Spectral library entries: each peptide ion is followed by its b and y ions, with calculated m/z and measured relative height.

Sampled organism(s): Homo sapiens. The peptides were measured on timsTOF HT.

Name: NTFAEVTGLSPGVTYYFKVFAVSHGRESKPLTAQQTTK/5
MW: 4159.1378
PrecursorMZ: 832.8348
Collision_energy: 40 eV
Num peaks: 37
216.098 29 b2
248.160 31 y2
349.208 14 y3
363.166 52 b3
434.203 100 b4
477.267 46 y4
494.277 20 y9 2+
563.246 43 b5
601.841 27 y11 2+
605.325 12 y5
662.314 28 b6
676.362 25 y6
744.412 30 y13 2+
763.362 13 b7
772.923 42 y14 2+
777.410 16 y7
820.384 14 b8
841.453 31 y15 2+
884.969 22 y16 2+
890.494 16 y8
933.468 21 b9
934.503 18 y17 2+
970.021 32 y18 2+
987.547 25 y9
988.494 14 b18 2+
1020.500 20 b10
1043.556 45 y19 2+
1093.090 41 y20 2+
1147.081 21 b21 2+
1157.137 17 y21 2+
1230.672 21 y22 2+
1312.203 19 y23 2+
1331.717 21 y12
1393.735 8 y24 2+
1444.259 9 y25 2+
1522.304 25 y27 2+
1570.830 31 y28 2+

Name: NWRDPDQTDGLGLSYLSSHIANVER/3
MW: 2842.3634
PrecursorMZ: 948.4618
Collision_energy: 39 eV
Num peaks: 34
304.162 34 y2
419.730 61 y7 2+
506.762 55 y9 2+
517.273 37 y4
563.304 59 y10 2+
564.739 100 b9 2+
572.258 42 b4
588.310 93 y5
593.250 56 b10 2+
644.836 55 y11 2+
649.792 85 b11 2+
678.302 42 b12 2+
688.352 45 y12 2+
701.394 28 y6
734.844 52 b13 2+
744.894 64 y13 2+
773.405 92 y14 2+
778.360 77 b14 2+
784.337 50 b6
838.453 48 y7
858.457 43 y16 2+
925.485 38 y8
1012.517 74 y9
1013.444 31 b8
1030.524 51 y19 2+
1071.996 65 b19 2+
1125.601 25 y10
1128.470 87 b9
1128.538 41 b20 2+
1272.128 28 y23 2+
1288.664 19 y11
1335.133 27 b24 2+
1488.781 29 y13
1555.714 27 b14

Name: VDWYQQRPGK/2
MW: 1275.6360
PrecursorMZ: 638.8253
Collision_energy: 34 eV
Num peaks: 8
301.187 74 y3
401.182 50 b3
457.288 85 y4
585.347 62 y5
713.405 100 y6
820.362 35 b6
876.469 48 y7
976.464 56 b7

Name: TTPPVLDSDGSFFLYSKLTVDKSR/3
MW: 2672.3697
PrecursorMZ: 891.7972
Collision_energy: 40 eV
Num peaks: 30
203.103 27 b2
262.151 21 y2
300.155 34 b3
390.246 52 y3
397.208 46 b4
473.788 39 y8 2+
496.277 45 b5
505.273 54 y4
517.304 43 y9 2+
598.835 68 y10 2+
604.341 29 y5
609.361 39 b6
655.377 75 y11 2+
705.389 44 y6
724.388 24 b7
728.912 50 y12 2+
818.473 64 y7
874.473 58 y15 2+
931.986 76 y16 2+
946.568 30 y8
975.502 25 y17 2+
1033.016 60 y18 2+
1033.600 39 y9
1035.525 32 b19 2+
1089.557 47 y19 2+
1139.092 79 y20 2+
1187.618 97 y21 2+
1196.663 36 y10
1217.568 24 b12
1236.145 100 y22 2+

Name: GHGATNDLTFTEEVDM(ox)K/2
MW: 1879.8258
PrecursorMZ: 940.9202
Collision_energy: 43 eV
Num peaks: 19
294.148 83 y2
323.146 79 b4
409.175 69 y3
424.194 61 b5
508.244 46 y4
538.237 86 b6
637.286 60 y5
653.264 100 b7
766.329 70 y6
766.348 55 b8
867.376 62 y7
867.396 45 b9
1014.445 49 y8
1014.464 33 b10
1115.493 67 y9
1115.512 45 b11
1244.554 57 b12
1343.604 39 y11
1558.694 42 y13

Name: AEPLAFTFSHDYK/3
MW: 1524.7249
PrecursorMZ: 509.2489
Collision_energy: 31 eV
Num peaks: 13
310.176 37 y2
425.203 30 y3
449.209 63 y7 2+
558.261 54 y9 2+
562.262 35 y4
649.294 53 y5
663.330 19 y11 2+
796.362 100 y6
897.410 77 y7
1044.479 23 y8
1101.536 44 b10
1115.516 48 y9
1228.600 19 y10

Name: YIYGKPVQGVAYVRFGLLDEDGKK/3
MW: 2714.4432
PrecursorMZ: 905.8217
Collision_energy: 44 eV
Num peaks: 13
332.229 100 y3
440.218 44 b3
447.256 82 y4
497.239 77 b4
625.334 58 b5
691.326 46 y6
805.930 79 y14 2+
949.514 57 b8
1046.065 56 y19 2+
1070.583 95 b19 2+
1138.624 40 y21 2+
1192.618 39 b21 2+
1220.155 67 y22 2+

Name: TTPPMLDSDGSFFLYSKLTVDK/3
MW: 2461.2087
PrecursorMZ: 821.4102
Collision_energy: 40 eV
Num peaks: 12
262.140 46 y2
395.737 44 y7 2+
462.256 80 y4
533.811 100 y9 2+
703.435 50 y6
790.467 82 y7
810.419 58 y14 2+
911.449 50 y16 2+
1033.511 66 y18 2+
1066.614 31 y9
1082.038 68 y19 2+
1130.564 43 y20 2+

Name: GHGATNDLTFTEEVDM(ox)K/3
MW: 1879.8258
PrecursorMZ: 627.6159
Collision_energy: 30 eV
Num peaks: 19
252.109 18 b3
294.148 100 y2
327.136 54 b7 2+
409.175 54 y3
508.244 29 y4
538.237 51 b6
558.259 28 b11 2+
637.286 45 y5
653.264 34 b7
766.329 32 y6
766.348 35 b8
867.376 53 y7
867.396 45 b9
1014.445 18 y8
1014.464 25 b10
1115.493 26 y9
1115.512 28 b11
1228.577 30 y10
1343.604 48 y11

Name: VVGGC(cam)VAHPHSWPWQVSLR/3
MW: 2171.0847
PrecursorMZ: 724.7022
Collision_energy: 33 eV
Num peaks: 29
375.235 10 y3
443.251 18 y7 2+
473.218 19 b5
474.303 13 y4
507.751 33 b10 2+
536.290 21 y8 2+
551.267 17 b11 2+
572.286 15 b6
602.362 25 y5
648.336 25 y10 2+
692.833 11 b13 2+
696.862 15 y11 2+
765.392 20 y12 2+
780.382 18 b8
785.872 11 b14 2+
788.441 14 y6
800.910 29 y13 2+
850.444 23 y14 2+
885.494 19 y7
930.460 12 y15 2+
958.970 10 y16 2+
987.481 100 y17 2+
1037.015 27 y18 2+
1071.573 12 y8
1101.526 19 b11
1158.605 25 y9
1287.605 11 b12
1295.664 15 y10
1392.717 25 y11

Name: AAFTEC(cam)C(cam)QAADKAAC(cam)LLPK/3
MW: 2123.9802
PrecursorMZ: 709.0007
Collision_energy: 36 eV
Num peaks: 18
244.166 55 y2
290.150 68 b3
508.284 79 y9 2+
520.240 36 b5
579.321 51 y11 2+
680.271 36 b6
772.439 36 y7
803.381 38 y14 2+
867.902 46 y15 2+
900.534 42 y8
918.426 100 y16 2+
968.360 23 b8
991.960 89 y17 2+
1015.560 62 y9
1039.397 30 b9
1086.598 32 y10
1157.635 33 y11
1445.724 36 y13

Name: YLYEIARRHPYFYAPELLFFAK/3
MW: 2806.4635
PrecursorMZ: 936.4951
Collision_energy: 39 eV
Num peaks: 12
512.287 59 y4
601.825 65 b9 2+
625.371 27 y5
738.455 42 y6
753.382 44 b6
922.468 45 b14 2+
1035.515 100 b16 2+
1092.057 53 b17 2+
1148.599 26 b18 2+
1222.134 52 b19 2+
1295.668 61 b20 2+
1331.186 42 b21 2+